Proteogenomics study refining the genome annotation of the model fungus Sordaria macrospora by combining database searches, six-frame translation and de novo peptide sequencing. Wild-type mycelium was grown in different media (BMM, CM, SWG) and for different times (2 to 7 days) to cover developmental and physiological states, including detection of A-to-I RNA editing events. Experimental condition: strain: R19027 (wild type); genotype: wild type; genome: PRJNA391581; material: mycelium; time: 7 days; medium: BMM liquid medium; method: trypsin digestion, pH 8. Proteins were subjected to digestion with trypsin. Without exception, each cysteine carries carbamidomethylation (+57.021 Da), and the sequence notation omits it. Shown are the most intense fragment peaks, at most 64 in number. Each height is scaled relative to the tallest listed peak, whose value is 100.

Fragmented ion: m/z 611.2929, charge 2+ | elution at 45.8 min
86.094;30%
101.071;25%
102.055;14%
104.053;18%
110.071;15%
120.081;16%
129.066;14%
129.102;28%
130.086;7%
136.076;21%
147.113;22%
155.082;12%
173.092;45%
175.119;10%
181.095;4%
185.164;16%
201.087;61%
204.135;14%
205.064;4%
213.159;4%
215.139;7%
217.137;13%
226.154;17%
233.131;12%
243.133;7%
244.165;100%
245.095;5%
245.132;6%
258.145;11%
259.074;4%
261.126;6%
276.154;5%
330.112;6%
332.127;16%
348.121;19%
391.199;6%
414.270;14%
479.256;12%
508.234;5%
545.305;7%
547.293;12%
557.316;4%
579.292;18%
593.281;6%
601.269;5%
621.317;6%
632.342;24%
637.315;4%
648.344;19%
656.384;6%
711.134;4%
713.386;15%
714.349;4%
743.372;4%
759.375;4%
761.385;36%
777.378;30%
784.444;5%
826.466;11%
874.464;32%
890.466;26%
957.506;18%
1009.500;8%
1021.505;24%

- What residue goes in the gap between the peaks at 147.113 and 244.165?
  A residue mass of 97.053, that of proline (P), matches the observed gap of 97.052.

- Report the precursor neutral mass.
  The calculation (m/z − 1.00728) × 2 returns 1220.571 Da.

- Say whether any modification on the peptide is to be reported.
  Yes, list oxidation on M3.

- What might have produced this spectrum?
  AEM[Oxidation]LESMGLPK (confidence 0.90)

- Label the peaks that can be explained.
  86.094 imm(L/I); 102.055 imm(E); 104.053 imm(M); 129.102 y1-H2O; 130.086 y1-NH3; 147.113 y1; 173.092 a2; 201.087 b2; 215.139 int. LE-CO; 226.154 y2-H2O; 233.131 int. M[Oxidation]L-CO; 243.133 int. LE; 244.165 y2; 261.126 int. M[Oxidation]L; 330.112 b3-H2O; 348.121 b3; 414.270 y4; 545.305 y5; 632.342 y6; 743.372 y7-H2O; 761.385 y7; 874.464 y8; 957.506 y9-CH4SO; 1021.505 y9

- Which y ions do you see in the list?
  y1, y2, y4, y5, y6, y7, y8 and y9.

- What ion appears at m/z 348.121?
  The ion observed at m/z 348.121 is b3. It represents the first 3 residues (AEM), charge 1+.